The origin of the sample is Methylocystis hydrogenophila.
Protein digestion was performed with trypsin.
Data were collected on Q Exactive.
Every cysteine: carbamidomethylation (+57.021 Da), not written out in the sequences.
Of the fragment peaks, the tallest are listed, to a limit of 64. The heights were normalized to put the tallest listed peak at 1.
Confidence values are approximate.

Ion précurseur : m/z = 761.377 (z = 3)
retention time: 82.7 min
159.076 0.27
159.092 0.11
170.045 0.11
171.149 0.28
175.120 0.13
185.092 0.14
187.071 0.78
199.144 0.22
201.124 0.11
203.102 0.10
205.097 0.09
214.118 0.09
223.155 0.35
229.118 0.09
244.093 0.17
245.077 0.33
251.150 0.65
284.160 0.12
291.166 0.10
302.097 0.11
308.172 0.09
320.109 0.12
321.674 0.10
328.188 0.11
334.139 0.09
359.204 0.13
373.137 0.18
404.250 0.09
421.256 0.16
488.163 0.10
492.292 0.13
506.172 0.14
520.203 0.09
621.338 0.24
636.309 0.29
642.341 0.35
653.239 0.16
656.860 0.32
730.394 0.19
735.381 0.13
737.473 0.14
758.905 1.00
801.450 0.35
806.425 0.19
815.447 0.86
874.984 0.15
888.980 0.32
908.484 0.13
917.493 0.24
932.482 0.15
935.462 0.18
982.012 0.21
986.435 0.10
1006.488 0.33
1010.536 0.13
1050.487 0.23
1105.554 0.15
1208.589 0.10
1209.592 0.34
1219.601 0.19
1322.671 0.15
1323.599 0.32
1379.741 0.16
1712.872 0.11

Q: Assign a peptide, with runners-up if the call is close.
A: HLGLAEPARPAAQFGLFGEGED
Posterior probability: 0.99

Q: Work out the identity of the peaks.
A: {"y_3+ +GED": 320.11, "y_5+ +GE": 506.17, "y_6+ +F": 653.24, "b_2+ +HL": 251.15, "b_3+ +G": 308.17, "b_4+ +L": 421.26, "b_5+ +A": 492.29, "b_6+ +E": 621.34, "b_13++": 656.86, "b_14++ +F": 730.39, "b_15++ +G": 758.91, "b_16++ +L": 815.45, "b_17++ +F": 888.98, "b_18++ +G": 917.49, "b_19++ +E": 982.01, "y_2-H2O+": 245.08, "y_3-H2O+": 302.10, "y_5-H2O+": 488.16, "b_18-H2O++": 908.48, "a_2+": 223.16, "internal GE-CO": 159.08, "internal GE": 187.07, "internal FG": 205.10, "internal GEG": 244.09, "internal FGE": 334.14, "internal GEGE": 373.14}

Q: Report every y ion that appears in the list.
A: y3, y5 and y6.

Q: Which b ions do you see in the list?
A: b2, b3, b4, b5, b6, b13, b14, b15, b16, b17, b18 and b19.

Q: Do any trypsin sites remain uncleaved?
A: Zero.

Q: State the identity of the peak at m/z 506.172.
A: m/z 506.172 is due to y_5+, that is, the last 5 residues (GEGED), charge 1+.